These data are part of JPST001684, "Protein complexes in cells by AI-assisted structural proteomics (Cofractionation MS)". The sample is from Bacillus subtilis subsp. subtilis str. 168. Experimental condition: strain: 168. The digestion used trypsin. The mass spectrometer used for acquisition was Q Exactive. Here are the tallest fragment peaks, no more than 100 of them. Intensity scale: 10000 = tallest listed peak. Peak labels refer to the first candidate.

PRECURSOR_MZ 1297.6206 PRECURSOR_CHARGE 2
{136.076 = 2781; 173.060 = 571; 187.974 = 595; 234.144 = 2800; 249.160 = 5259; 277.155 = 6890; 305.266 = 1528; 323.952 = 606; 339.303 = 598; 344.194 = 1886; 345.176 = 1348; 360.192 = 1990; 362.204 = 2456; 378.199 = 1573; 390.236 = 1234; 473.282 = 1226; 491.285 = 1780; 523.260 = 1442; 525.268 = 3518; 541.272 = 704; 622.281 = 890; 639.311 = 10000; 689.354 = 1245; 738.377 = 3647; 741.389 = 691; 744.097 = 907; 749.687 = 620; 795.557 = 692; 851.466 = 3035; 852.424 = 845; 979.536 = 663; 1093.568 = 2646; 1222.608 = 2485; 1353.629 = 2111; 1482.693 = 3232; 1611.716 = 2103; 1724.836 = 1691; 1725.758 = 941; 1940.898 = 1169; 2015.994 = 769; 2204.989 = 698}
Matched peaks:
mz,ion
234.144,y2 +SK
362.204,y3 +Q
525.268,y4 +Y
639.311,y5 +N
738.377,y6 +V
851.466,y7 +L
979.536,y8 +Q
1093.568,y9 +N
1222.608,y10 +E
1353.629,y11 +M
1482.693,y12 +E
1611.716,y13 +E
1724.836,y14 +L
1940.898,y16 +SE
2204.989,y18 +TY
277.155,b2 +LY
390.236,b3 +I
491.285,b4 +T
741.389,b6 +YS
344.194,y3-H2O
345.176,y3-NH3
622.281,y5-NH3
473.282,b4-H2O
852.424,b7-H2O
1725.758,b14-H2O
249.160,a2
136.076,Y immonium
Interpretation: LYITYSELEEMENQLVNYQSK
Conf.: near certain
Formula: C115H176N26O40S
Calculated monoisotopic mass: 2593.2258 Da
Error: +0.3 ppm
Matched intensity: 83%
Backbone bonds with an ion: 18 of 20
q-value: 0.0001
Source protein: SPbeta prophage-derived uncharacterized protein YopR (yopR, O34558)
Taxon: Bacillus subtilis
Neutral mass: 2593.227 Da